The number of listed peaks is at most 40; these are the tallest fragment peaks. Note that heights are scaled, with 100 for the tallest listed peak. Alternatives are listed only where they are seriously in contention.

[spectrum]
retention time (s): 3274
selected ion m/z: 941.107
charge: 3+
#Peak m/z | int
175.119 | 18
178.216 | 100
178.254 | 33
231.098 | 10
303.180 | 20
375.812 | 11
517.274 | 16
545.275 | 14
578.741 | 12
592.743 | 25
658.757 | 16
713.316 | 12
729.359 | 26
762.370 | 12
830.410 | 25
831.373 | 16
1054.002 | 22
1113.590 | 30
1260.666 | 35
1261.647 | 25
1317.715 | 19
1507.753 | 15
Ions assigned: 175.119 y1 +R | 303.180 y3 +GA | 517.274 y5 +VD | 729.359 y7 +PD | 830.410 y8 +T | 1113.590 y11 +GLL | 1260.666 y12 +F | 592.743 b10 2+ | 231.098 a2
Sequence: EETEKDGEEHMFVFGLLTPDVDGAR
Est. probability: 90%
Could also be: none close
Mods: none
Formula: C122H185N31O44S
Calculated mass: 2820.2912 Da
Share of listed intensity explained: 40%
Backbone bonds with an ion: 8 of 24
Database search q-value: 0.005
Source protein: Uncharacterized protein (I4F81_011762, A0ACC3CG76)
Order not fixed by the main ion series: E1-H10, M11-V13, G15-L17, P19-D20, V21-D22, G23-A24

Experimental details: Sample: Pyropia haitanensis. The sample: material: thalli; treatment: hydrated (control). Protease used: trypsin. Tandem mass spectra were obtained on Orbitrap Fusion Lumos by means of HCD fragmentation.